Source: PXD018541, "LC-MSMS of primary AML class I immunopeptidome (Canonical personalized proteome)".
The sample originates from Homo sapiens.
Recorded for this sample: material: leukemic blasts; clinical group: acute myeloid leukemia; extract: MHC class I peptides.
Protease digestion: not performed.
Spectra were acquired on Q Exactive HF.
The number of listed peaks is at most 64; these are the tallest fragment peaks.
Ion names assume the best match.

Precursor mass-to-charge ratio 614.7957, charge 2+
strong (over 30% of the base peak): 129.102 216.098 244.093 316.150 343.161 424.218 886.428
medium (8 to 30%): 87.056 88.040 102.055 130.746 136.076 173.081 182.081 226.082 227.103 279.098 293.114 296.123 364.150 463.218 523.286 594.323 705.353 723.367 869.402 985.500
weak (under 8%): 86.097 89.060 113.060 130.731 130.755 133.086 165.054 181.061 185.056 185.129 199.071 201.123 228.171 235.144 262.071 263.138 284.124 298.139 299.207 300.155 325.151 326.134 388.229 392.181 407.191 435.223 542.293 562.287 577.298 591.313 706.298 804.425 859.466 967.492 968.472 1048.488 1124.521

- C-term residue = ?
  Tyrosine, Y.

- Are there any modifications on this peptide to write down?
  Modifications to report: none.

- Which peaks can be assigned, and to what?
  a1 87.056
immonium E 102.055
immonium Y 136.076
y1 182.081
a2 216.098
b2-H2O 226.082
int(VK) 228.171
int(VY-CO) 235.144
b2 244.093
int(VY) 263.138
y2-NH3 279.098
int(YE) 293.114
y2 296.123
int(AVK) 299.207
int(EAV) 300.155
b3-H2O 325.151
b3-NH3 326.134
b3 343.161
int(YEA) 364.150
int(EVY) 392.181
y3-NH3 407.191
y3 424.218
int(VYEA) 463.218
y4 523.286
y5-NH3 577.298
y5 594.323
y6-H2O 705.353
b6 706.298
y6 723.367
y7-NH3 869.402
y7 886.428
y8-H2O 967.492
y8-NH3 968.472
y8 985.500

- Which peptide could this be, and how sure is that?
  NEVYEAVKNY - 0.99

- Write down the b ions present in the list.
  b2, b3 and b6.